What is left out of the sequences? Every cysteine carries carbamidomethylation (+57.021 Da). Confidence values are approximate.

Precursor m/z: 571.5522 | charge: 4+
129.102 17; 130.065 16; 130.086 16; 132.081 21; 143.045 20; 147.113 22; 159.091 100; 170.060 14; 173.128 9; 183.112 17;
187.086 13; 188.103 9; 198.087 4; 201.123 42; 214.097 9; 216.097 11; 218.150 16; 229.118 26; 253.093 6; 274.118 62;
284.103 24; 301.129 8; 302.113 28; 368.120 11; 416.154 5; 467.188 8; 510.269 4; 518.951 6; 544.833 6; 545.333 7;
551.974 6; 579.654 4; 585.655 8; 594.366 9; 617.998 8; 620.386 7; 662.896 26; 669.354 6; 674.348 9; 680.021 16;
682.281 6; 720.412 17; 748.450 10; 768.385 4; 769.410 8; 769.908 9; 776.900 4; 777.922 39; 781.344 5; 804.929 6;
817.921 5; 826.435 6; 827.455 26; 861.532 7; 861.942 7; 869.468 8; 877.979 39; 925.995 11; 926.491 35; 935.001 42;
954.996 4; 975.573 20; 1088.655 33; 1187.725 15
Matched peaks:
129.102	y1-18
130.086	y1-17
147.113	y1
159.091	imm(W)
188.103	int NT-28
198.087	int NT-18
201.123	a2
216.097	int NT
218.150	y2
229.118	b2
253.093	int DH
274.118	int DW-28
301.129	int WN
302.113	int DW
368.120	int DDH
416.154	int DWN
467.188	int VDDH
518.951	y13^3
544.833	y9^2
545.333	y9^2 isotope
551.974	y14^3
585.655	y15^3
594.366	y10^2
620.386	y5
662.896	y11^2
720.412	y12^2
748.450	y6
768.385	b13^2
769.410	y13-17^2
769.908	y13-17^2 isotope
777.922	y13^2
827.455	y14^2
861.532	y7
869.468	y15-17^2
877.979	y15^2
925.995	y16-18^2
926.491	y16-17^2
935.001	y16^2
975.573	y8
1088.655	y9
1187.725	y10
Top candidate: IDWNTVDDHVLNIQRFVAK
Estimated probability: 99%
Modifications: none
Precursor error: -0.5 ppm
Share of listed intensity explained: 77%
Bond coverage: 15 of 18
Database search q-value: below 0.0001
Species: Trichoplusia ni
Order taken from the database: I1-D2, R15-V17

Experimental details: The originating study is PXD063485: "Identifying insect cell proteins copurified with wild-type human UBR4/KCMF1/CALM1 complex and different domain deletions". The biological source of the sample is Trichoplusia ni. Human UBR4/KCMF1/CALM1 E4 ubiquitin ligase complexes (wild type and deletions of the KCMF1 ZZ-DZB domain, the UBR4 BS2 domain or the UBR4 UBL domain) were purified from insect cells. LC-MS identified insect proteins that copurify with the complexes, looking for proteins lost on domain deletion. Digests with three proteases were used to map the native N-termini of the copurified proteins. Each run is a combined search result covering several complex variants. Conditions of this sample: strain: High Five cells; material: purified recombinant human UBR4/KCMF1/CALM1 complex with copurified insect proteins; extract: HisTrap affinity and size-exclusion purification. For digestion, trypsin was used. MS instrument: Orbitrap Exploris 480 | fragmentation: HCD.